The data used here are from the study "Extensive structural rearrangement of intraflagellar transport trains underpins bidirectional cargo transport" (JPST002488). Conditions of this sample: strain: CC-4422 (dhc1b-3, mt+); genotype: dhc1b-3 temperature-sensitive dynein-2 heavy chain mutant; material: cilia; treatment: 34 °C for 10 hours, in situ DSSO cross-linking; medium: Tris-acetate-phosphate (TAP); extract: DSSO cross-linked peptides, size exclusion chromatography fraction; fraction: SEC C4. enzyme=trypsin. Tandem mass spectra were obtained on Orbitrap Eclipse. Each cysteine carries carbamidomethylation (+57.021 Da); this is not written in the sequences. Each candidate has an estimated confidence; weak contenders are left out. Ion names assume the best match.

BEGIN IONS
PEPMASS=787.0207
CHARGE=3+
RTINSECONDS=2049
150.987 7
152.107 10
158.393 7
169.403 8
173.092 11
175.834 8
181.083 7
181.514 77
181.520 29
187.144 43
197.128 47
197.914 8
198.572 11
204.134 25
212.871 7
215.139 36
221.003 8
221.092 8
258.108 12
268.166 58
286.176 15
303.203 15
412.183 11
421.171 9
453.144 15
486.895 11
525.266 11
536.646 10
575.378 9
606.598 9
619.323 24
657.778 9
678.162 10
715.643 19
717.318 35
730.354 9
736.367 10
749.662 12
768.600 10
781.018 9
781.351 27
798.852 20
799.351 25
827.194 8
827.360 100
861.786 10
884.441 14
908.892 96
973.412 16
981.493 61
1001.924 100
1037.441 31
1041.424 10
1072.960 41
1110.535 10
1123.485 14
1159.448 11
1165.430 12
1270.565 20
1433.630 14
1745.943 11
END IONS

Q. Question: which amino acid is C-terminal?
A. K, that is, lysine.

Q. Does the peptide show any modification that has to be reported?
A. No, none to report.

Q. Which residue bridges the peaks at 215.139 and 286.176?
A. Measured gap 71.037 versus residue mass 71.037: a match to alanine (A).

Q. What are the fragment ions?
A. 152.107: y3^2 | 173.092: TA internal | 187.144: a2 | 197.128: b2-H2O | 204.134: y2 | 215.139: b2 | 221.092: YG internal | 258.108: AGE internal | 268.166: b3-H2O | 286.176: b3 | 303.203: y3 | 421.171: AGEY internal | 453.144: YCE internal | 525.266: b6-H2O | 619.323: y7 | 715.643: y20^3 | 717.318: y13^2 | 730.354: y8-NH3 | 781.018: precursor-H2O^3 | 781.351: precursor-NH3^3 | 798.852: y14^2 | 799.351: y14^2+i | 827.360: y15^2 | 884.441: y9 | 908.892: y16^2 | 973.412: y17^2 | 981.493: y10 | 1001.924: y18^2 | 1037.441: y19^2 | 1072.960: y20^2 | 1110.535: y11 | 1123.485: y21^2 | 1270.565: y12 | 1433.630: y13

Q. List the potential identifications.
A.
1. LTAAGEYGYYCEPHQGAGMVGK (very high, 99%)